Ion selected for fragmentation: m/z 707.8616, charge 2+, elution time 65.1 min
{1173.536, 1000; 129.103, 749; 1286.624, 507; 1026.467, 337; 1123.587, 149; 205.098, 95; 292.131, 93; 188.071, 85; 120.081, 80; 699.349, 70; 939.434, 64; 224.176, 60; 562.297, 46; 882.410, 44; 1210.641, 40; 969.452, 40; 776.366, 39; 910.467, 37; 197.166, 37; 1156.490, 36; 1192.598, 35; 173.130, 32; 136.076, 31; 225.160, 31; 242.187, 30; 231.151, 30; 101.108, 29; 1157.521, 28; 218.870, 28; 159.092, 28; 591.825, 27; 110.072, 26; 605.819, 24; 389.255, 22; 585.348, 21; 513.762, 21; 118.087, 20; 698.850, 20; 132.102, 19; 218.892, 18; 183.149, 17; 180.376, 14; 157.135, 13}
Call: KLFSYRDVNSW
Certainty: 99%
Mods: none | Precursor mass error: +3.2 ppm | Share of listed intensity explained: 70% | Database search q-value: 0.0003 | Neutral mass: 1413.709 Da
Peaks accounted for: 205.098 [y1+]; 292.131 [y2+]; 776.366 [y6+]; 939.434 [y7+]; 1026.467 [y8+]; 1173.536 [y9+]; 1286.624 [y10+]; 242.187 [b2+]; 389.255 [b3+]; 910.467 [b7+]; 1123.587 [b9+]; 562.297 [b9++]; 1210.641 [b10+]; 605.819 [b10++]; 1156.490 [y9-NH3+]; 224.176 [b2-H2O+]; 225.160 [b2-NH3+]; 1192.598 [b10-H2O+]; 101.108 [a1+]; 698.850 [p-H2O++]; 699.349 [p-NH3++]; 120.081 [F immonium]; 136.076 [Y immonium]; 159.092 [W immonium]

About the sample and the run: The sample originates from Homo sapiens. Sample conditions: extract: MHC class I immunoprecipitated peptides. Which protease was used? None; the peptides were measured undigested. Acquisition instrument: orbitrap.